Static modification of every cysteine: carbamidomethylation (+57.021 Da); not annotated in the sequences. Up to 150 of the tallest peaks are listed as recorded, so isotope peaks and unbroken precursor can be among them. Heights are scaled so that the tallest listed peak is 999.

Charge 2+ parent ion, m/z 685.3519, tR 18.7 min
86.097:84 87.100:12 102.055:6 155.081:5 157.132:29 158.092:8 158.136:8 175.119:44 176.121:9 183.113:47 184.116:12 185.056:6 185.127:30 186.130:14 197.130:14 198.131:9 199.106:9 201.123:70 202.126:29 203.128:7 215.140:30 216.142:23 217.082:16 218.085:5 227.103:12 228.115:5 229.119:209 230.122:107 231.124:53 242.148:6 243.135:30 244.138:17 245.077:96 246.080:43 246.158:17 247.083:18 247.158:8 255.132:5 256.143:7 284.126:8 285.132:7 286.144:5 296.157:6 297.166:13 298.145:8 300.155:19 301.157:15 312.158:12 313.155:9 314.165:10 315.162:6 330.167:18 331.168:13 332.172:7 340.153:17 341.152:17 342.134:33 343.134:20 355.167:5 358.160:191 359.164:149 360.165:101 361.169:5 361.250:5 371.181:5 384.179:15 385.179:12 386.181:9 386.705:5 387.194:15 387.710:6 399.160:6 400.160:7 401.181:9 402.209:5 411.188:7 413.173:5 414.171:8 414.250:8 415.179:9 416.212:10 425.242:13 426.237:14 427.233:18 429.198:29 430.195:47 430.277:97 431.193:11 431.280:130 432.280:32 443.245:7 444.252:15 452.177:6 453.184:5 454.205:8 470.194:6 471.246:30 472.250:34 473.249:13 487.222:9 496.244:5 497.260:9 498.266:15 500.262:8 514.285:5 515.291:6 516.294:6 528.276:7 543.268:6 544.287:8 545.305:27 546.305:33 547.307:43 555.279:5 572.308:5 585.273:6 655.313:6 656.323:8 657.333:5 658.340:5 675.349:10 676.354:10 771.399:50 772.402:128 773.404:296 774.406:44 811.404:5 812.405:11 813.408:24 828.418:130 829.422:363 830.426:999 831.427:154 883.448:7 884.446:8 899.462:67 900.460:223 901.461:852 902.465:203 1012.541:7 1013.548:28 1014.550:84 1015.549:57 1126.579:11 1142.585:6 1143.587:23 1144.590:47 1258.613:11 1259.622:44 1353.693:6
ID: LDELAGPEDALAR
Probability correct: 99%
Other candidates: n/a
Intensity explained: 18%
Neutral mass: 1368.689 Da
Stretches of unproven order: L1-D2, P7-E8, A10-L11
Identified fragments: 86.097 imm L/I, 87.100 imm L/I iso1, 102.055 imm E, 158.092 y1-NH3, 175.119 y1, 176.121 y1 iso1, 201.123 a2, 229.119 b2, 246.158 y2, 284.126 internal-GPE, 300.155 internal-DAL, 330.167 a3, 340.153 b3-H2O, 358.160 b3, 429.198 internal-DELA, 430.277 y4, 471.246 b4, 498.266 y10-NH3++, 528.276 y5-NH3, 545.305 y5, 676.354 p-H2O++, 771.399 y7, 811.404 y8-NH3, 828.418 y8, 899.462 y9, 1012.541 y10

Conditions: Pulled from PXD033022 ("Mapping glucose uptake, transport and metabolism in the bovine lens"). Origin (species): Bos taurus. Peptides were generated by digestion with trypsin. MS used: TripleTOF 5600.